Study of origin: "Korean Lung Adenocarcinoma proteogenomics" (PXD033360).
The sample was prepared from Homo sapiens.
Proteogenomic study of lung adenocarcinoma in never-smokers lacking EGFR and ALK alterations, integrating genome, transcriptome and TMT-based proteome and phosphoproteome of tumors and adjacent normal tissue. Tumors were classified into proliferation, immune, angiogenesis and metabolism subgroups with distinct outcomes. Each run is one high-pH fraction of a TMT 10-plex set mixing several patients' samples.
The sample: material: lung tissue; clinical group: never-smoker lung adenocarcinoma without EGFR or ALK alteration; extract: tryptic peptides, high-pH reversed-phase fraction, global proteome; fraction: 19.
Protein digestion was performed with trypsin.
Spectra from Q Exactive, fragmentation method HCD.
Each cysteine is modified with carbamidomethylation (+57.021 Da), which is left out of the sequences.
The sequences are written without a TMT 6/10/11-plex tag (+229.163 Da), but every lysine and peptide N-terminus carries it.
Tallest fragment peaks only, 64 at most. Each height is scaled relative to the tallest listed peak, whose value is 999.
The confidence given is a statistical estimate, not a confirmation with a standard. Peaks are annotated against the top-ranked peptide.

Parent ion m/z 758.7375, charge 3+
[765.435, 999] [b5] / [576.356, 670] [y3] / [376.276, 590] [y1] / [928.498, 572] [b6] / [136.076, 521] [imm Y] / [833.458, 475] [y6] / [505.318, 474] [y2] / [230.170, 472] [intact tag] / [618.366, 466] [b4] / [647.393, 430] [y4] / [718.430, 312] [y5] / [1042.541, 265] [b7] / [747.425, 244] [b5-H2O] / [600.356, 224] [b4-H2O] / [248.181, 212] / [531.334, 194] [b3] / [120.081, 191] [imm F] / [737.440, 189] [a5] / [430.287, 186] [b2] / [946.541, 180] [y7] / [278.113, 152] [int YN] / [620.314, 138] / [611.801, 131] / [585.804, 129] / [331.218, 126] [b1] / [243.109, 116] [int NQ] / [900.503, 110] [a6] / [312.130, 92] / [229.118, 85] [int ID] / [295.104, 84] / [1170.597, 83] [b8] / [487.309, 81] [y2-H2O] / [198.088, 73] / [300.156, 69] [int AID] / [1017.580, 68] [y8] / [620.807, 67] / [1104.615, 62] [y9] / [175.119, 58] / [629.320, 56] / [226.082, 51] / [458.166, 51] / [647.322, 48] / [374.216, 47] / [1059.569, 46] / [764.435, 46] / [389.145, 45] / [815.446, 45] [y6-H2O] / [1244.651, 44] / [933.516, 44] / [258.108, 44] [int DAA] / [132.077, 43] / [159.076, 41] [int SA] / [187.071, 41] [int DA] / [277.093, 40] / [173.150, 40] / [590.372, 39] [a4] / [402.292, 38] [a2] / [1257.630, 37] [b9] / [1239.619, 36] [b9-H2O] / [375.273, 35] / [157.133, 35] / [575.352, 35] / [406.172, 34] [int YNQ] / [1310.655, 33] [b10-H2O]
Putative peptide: TVTSFYNQSAIDAAAEK, probability 99%
Elemental formula: C95[13C]8H162N22[15N]2O33
Precursor mass error: -1.7 ppm
Share of listed intensity explained: 84%
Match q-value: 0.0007